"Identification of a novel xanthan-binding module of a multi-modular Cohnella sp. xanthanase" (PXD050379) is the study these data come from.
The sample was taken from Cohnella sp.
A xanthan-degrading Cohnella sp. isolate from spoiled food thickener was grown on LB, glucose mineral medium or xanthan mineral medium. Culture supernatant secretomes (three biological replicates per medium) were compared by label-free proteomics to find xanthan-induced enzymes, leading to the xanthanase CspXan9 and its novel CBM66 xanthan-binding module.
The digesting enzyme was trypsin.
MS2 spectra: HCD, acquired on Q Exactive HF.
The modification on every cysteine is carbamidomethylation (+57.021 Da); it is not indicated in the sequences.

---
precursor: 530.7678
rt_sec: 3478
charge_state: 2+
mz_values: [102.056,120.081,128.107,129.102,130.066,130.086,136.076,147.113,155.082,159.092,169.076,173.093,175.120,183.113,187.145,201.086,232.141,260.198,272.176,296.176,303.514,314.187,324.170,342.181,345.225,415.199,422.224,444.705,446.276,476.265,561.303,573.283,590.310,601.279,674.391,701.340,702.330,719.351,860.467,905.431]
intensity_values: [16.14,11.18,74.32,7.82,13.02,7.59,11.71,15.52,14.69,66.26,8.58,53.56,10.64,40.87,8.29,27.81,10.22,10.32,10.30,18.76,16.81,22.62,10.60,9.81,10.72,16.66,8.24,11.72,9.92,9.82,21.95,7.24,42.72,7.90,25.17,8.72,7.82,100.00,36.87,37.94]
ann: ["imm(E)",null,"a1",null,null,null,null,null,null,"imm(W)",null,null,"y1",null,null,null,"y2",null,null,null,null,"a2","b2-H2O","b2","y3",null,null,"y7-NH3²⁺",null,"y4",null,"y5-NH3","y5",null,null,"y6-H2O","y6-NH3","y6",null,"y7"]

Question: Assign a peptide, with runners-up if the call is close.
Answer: [+42.0106]-LWENMIGR (prob. 0.85); alternatively other (prob. 0.15)

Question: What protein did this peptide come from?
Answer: Metal-dependent carboxypeptidase (KB449_11495, A0ABT6TFI9, Cohnella hashimotonis), residues 307 to 314.

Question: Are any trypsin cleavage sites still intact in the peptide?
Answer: Zero.